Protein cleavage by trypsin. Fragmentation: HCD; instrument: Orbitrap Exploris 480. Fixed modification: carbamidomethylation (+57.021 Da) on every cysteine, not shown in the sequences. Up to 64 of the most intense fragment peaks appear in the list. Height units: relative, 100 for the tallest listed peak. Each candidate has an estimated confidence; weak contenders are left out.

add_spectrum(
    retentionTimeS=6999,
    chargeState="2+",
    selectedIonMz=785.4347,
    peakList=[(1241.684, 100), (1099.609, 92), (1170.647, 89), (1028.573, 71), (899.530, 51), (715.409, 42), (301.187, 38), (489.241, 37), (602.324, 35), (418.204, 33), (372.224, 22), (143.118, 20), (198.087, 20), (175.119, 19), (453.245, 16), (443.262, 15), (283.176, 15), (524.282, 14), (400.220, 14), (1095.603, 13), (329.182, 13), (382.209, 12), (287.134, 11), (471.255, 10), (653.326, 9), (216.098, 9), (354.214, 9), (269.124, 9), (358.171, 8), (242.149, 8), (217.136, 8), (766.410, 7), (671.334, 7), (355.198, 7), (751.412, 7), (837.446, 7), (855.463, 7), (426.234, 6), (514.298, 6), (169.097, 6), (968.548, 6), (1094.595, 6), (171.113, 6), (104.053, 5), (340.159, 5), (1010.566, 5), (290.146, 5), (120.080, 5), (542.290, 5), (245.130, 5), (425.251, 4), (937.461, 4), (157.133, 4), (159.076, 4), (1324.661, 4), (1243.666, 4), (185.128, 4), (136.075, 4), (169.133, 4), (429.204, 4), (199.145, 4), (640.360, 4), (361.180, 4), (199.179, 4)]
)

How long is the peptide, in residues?
17 residues long.

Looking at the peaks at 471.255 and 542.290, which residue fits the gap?
They sit 71.035 apart, and that matches alanine (A) (residue mass 71.037).

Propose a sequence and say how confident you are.
GTGIAAAELALLAGADR 99%

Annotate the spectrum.
y1 = 175.119; y2 = 290.146; y3 = 361.180; y4 = 418.204; y5 = 489.241; y6 = 602.324; y7 = 715.409; y9 = 899.530; y10 = 1028.573; y11 = 1099.609; y12 = 1170.647; y13 = 1241.684; b2 = 159.076; b3 = 216.098; b4 = 329.182; b5 = 400.220; b6 = 471.255; b7 = 542.290; b8 = 671.334; b10 = 855.463; b11 = 968.548; y10-H2O = 1010.566; b3-H2O = 198.087; b5-H2O = 382.209; b6-H2O = 453.245; b7-H2O = 524.282; b8-H2O = 653.326; b9-H2O = 766.410; b10-H2O = 837.446; a4 = 301.187; a5 = 372.224; a6 = 443.262; a7 = 514.298; int GI-CO = 143.118; int IA-CO = 157.133; int GI = 171.113; int IA = 185.128; int GIA = 242.149

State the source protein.
2-isopropylmalate synthase (leuA, Q1MDH6, Rhizobium johnstonii), residues 248 to 264 (shared; other genes: 1).

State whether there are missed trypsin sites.
Zero.